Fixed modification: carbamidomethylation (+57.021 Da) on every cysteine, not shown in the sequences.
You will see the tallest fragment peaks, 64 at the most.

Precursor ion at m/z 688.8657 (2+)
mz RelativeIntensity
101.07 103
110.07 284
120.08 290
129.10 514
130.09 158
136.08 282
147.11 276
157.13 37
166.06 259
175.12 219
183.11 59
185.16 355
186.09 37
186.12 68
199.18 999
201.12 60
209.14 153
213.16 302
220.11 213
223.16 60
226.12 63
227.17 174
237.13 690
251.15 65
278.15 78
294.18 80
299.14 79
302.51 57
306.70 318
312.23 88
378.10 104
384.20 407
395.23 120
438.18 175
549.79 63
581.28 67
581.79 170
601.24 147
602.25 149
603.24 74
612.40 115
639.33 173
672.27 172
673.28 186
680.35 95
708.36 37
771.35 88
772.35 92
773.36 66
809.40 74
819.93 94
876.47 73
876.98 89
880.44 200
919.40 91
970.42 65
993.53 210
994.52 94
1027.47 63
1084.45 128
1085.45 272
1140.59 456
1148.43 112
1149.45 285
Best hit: VHFIAEGEVTFK (very high, 99%)
Modified residues: none | Monoisotopic mass: 1375.7136 Da | Precursor error: +2.4 ppm | Backbone bonds with an ion: 9 of 11 | Protein's organism: Nasonia vitripennis | Neutral mass: 1375.717 Da
Ion assignments:
ion	m/z
imm(H)	110.07
imm(F)	120.08
y1-H2O	129.10
y1-NH3	130.09
y1	147.11
a2	209.14
b2	237.13
y2	294.18
b3	384.20
y3	395.23
y11 2+	639.33
y6	680.35
y7	809.40
y8	880.44
y9	993.53
y10	1140.59

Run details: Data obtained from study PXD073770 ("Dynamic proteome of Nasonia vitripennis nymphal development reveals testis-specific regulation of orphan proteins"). Taxon: Nasonia vitripennis. Proteins were digested with trypsin. The peptides were measured on Q Exactive HF.